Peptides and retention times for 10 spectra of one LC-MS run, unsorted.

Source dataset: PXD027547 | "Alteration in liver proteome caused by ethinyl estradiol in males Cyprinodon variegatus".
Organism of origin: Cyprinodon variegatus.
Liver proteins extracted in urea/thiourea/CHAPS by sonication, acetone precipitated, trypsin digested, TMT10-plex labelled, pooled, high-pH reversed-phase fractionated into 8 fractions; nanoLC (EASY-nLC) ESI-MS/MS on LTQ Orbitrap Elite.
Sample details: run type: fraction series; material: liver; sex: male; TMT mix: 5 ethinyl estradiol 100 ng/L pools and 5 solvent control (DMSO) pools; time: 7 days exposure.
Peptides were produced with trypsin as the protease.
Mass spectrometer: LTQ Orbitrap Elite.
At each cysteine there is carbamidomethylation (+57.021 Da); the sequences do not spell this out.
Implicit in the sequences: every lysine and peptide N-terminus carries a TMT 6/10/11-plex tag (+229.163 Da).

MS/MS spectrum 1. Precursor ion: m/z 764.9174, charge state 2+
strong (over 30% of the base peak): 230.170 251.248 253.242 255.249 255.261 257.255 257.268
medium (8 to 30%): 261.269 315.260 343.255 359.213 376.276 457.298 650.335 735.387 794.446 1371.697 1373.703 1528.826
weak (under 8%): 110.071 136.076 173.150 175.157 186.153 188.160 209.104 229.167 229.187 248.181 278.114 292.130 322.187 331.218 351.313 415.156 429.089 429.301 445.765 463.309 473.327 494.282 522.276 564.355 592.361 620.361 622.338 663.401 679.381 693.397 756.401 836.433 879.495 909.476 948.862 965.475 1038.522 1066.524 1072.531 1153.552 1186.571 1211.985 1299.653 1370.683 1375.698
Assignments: 376.276 (y1+ +K), 463.309 (y2+ +S), 693.397 (y4+ +TE), 794.446 (y5+ +T), 909.476 (y6+ +D), 1072.531 (y7+ +Y), 1186.571 (y8+ +N), 343.255 (b1+ +I), 457.298 (b2+ +N), 620.361 (b3+ +Y), 735.387 (b4+ +D), 836.433 (b5+ +T), 1066.524 (b7+ +TE), 1153.552 (b8+ +S), 315.260 (a1+), 429.301 (a2+), 756.401 (precursor-NH3++), 1528.826 (precursor+), 136.076 (imm(Y)), 230.170 (tag ion)
Leading candidate: INYDTTESK [98%]
Elution time: 81.3 minutes

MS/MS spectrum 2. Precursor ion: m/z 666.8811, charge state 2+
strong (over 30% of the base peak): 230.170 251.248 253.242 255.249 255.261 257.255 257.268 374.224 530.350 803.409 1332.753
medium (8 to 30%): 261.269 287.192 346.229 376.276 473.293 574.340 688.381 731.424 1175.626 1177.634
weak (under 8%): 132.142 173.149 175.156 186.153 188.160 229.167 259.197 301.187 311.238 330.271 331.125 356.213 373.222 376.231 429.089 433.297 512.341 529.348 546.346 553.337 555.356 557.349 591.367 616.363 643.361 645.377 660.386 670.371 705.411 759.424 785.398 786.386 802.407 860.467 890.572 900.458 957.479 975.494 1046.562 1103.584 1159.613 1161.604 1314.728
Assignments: 376.276 (y1+ +K), 433.297 (y2+ +G), 530.350 (y3+ +P), 645.377 (y4+ +D), 759.424 (y5+ +N), 860.467 (y6+ +T), 1046.562 (y8+ +SV), 287.192 (b1+ +G), 374.224 (b2+ +S), 473.293 (b3+ +V), 574.340 (b4+ +T), 688.381 (b5+ +N), 803.409 (b6+ +D), 900.458 (b7+ +P), 957.479 (b8+ +G), 512.341 (y3-H2O+), 356.213 (b2-H2O+), 670.371 (b5-H2O+), 785.398 (b6-H2O+), 786.386 (b6-NH3+), 259.197 (a1+), 346.229 (a2+), 546.346 (a4+), 660.386 (a5+), 1332.753 (precursor+), 331.125 (internal-TND), 230.170 (tag ion)
Leading candidate: GSVTNDPGK [99%]
Elution time: 53.5 minutes

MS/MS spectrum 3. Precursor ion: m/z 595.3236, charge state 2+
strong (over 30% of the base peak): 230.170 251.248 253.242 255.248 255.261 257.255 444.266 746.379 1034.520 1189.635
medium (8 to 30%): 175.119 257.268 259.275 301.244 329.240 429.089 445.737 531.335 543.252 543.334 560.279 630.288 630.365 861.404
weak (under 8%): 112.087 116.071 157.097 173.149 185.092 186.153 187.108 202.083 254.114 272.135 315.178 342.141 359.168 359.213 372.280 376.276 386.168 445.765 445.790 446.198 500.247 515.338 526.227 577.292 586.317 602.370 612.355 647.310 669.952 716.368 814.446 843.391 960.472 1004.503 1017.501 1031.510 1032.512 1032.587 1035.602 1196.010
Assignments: 175.119 (y1+ +R), 560.279 (y5+), 647.310 (y6+ +S), 746.379 (y7+ +V), 861.404 (y8+ +D), 329.240 (b1+ +V), 444.266 (b2+ +D), 543.334 (b3+ +V), 630.365 (b4+ +S), 814.446 (b6+ +PS), 272.135 (y2-NH3+), 359.168 (y3-NH3+), 446.198 (y4-NH3+), 543.252 (y5-NH3+), 630.288 (y6-NH3+), 843.391 (y8-H2O+), 612.355 (b4-H2O+), 301.244 (a1+), 515.338 (a3+), 602.370 (a4+), 586.317 (precursor-H2O++), 1189.635 (precursor+), 386.168 (internal-PSSN), 112.087 (imm(R-NH3)), 230.170 (tag ion)
Leading candidate: VDVSPSSNR [99%]
Elution time: 55.3 minutes

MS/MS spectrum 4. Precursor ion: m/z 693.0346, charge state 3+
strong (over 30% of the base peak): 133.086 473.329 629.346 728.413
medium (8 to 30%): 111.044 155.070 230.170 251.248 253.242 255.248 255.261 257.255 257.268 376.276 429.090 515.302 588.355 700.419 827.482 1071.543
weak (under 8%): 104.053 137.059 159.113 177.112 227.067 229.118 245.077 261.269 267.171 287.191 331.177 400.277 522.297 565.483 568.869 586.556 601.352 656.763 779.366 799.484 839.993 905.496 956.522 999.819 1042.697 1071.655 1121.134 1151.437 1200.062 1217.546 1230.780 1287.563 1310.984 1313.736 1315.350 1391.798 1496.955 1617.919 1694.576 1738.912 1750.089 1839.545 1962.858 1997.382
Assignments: 376.276 (y1+ +K), 473.329 (y2+ +P), 588.355 (y3+ +D), 905.496 (y6+ +MSV), 287.191 (b1+ +G), 400.277 (b2+ +L), 515.302 (b3+ +D), 629.346 (b4+ +N), 728.413 (b5+ +V), 827.482 (b6+ +V), 956.522 (b7+ +E), 1071.543 (b8+ +D), 601.352 (a4+), 700.419 (a5+), 799.484 (a6+), 227.067 (internal-ED-H2O), 229.118 (internal-LD), 245.077 (internal-ED), 104.053 (imm(M)), 230.170 (tag ion)
Leading candidate: GLDNVVEDTMSVDPK [99%]
Elution time: 138.6 minutes

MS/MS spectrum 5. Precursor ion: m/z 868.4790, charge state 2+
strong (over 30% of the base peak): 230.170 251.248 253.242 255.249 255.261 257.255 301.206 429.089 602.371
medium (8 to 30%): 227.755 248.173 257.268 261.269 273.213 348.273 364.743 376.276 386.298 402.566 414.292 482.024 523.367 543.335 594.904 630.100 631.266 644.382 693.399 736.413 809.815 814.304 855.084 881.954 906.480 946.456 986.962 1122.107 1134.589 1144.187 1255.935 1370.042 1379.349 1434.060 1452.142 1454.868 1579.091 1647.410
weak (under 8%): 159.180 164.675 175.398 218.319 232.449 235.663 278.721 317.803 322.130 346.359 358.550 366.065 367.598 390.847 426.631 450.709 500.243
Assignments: 376.276 (y1+ +K), 602.371 (y3+ +PE), 301.206 (b1+ +A), 414.292 (b2+ +L), 543.335 (b3+ +E), 644.382 (b4+ +T), 906.480 (b6+ +FD), 1134.589 (b8+ +LD), 273.213 (a1+), 386.298 (a2+), 230.170 (tag ion)
Leading candidate: ALETFDLDPEK [99%]
Elution time: 136.1 minutes

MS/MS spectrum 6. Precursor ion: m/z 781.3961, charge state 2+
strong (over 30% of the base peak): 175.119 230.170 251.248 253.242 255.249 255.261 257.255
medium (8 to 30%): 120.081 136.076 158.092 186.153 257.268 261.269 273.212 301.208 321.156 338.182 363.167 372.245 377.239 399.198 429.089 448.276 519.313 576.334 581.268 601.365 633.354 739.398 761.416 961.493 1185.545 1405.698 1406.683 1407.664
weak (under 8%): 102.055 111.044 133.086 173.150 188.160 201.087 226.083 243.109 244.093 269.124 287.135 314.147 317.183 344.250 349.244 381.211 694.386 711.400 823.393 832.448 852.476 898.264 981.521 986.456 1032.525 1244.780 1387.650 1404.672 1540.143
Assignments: 175.119 (y1+ +R), 338.182 (y2+ +Y), 581.268 (y4+ +NE), 823.393 (y6+ +LE), 986.456 (y7+ +Y), 1185.545 (y9+ +AQ), 377.239 (b1+ +F), 448.276 (b2+ +A), 576.334 (b3+ +Q), 739.398 (b4+ +Y), 852.476 (b5+ +L), 981.521 (b6+ +E), 158.092 (y1-NH3+), 321.156 (y2-NH3+), 349.244 (a1+), 711.400 (a4+), 363.167 (internal-AQY), 102.055 (imm(E)), 120.081 (imm(F)), 136.076 (imm(Y)), 230.170 (tag ion)
Leading candidate: FAQYLENEYR [99%]
Elution time: 125.0 minutes

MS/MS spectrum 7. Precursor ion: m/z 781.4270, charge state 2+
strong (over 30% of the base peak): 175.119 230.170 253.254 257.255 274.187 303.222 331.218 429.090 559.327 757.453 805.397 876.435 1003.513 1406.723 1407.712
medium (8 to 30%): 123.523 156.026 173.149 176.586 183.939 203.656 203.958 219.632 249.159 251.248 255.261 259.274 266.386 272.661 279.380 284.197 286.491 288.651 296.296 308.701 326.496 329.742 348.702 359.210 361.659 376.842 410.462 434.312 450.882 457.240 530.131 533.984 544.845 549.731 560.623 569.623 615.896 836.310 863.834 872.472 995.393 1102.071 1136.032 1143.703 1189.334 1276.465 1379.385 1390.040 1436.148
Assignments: 175.119 (y1+ +R), 274.187 (y2+ +V), 757.453 (y7+), 872.472 (y8+ +D), 1003.513 (y9+ +M), 331.218 (b1+ +T), 559.327 (b3+ +LD), 805.397 (b5+ +MD), 876.435 (b6+ +A), 457.240 (y4-NH3+), 303.222 (a1+), 284.197 (internal-AIV), 230.170 (tag ion)
Leading candidate: TLDMDAIVAEVR [99%]
Elution time: 149.7 minutes

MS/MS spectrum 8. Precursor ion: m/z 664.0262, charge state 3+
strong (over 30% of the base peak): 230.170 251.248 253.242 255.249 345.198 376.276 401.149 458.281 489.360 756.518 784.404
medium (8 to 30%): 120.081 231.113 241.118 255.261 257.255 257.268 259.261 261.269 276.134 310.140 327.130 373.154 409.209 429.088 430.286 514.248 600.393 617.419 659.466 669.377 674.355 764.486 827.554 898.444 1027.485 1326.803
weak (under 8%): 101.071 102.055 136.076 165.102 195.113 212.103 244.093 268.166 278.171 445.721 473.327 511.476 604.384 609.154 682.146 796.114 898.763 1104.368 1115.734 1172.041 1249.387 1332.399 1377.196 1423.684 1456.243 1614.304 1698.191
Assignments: 376.276 (y1+ +K), 489.360 (y2+ +I), 617.419 (y3+ +Q), 764.486 (y4+ +F), 345.198 (b1+ +D), 458.281 (b2+ +I), 669.377 (b4+ +PN), 784.404 (b5+ +D), 898.444 (b6+ +N), 1027.485 (b7+ +E), 600.393 (y3-NH3+), 430.286 (a2+), 212.103 (internal-PN), 244.093 (internal-NE), 276.134 (internal-QF), 327.130 (internal-PND), 101.071 (imm(Q)), 102.055 (imm(E)), 120.081 (imm(F)), 230.170 (tag ion)
Leading candidate: DIPNDNEAQFQIK [99%]
Elution time: 114.0 minutes

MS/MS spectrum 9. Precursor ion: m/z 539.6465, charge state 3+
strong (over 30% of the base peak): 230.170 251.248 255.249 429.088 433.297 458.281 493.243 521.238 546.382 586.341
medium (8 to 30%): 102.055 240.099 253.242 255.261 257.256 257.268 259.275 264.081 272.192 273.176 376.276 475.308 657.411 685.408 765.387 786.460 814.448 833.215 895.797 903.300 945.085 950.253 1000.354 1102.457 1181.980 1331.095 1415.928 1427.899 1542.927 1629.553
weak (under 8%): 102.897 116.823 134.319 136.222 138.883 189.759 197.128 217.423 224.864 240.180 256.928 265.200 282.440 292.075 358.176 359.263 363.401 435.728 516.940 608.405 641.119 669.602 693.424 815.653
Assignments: 376.276 (y1+ +K), 433.297 (y2+ +G), 546.382 (y3+ +L), 458.281 (b2+ +LD), 586.341 (b3+ +Q), 685.408 (b4+ +V), 814.448 (b5+ +E), 657.411 (y4-H2O+), 786.460 (y5-NH3+), 102.055 (imm(E)), 230.170 (tag ion)
Leading candidate: LDQVEQELGK [99%]
Elution time: 130.7 minutes

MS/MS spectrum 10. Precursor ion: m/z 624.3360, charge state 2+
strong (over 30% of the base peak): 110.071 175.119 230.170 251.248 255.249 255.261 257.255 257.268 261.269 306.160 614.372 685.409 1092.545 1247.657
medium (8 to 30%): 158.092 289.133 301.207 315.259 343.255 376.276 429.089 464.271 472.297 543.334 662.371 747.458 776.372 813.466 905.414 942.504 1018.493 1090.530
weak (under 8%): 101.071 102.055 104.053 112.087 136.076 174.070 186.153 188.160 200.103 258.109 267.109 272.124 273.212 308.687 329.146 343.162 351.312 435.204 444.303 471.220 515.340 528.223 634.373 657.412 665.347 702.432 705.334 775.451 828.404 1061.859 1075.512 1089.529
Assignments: 175.119 (y1+ +R), 306.160 (y2+ +M), 435.204 (y3+ +E), 705.334 (y6+ +AAQ), 776.372 (y7+ +A), 905.414 (y8+ +E), 343.255 (b1+ +L), 472.297 (b2+ +E), 543.334 (b3+ +A), 614.372 (b4+ +A), 685.409 (b5+ +A), 813.466 (b6+ +Q), 942.504 (b7+ +E), 158.092 (y1-NH3+), 289.133 (y2-NH3+), 315.259 (a1+), 444.303 (a2+), 515.340 (a3+), 657.412 (a5+), 1247.657 (precursor+), 272.124 (internal-EAA), 329.146 (internal-AQE), 343.162 (internal-EAAA), 101.071 (imm(Q)), 102.055 (imm(E)), 104.053 (imm(M)), 112.087 (imm(R-NH3)), 230.170 (tag ion)
Leading candidate: LEAAAQEMR [99%]
Elution time: 84.3 minutes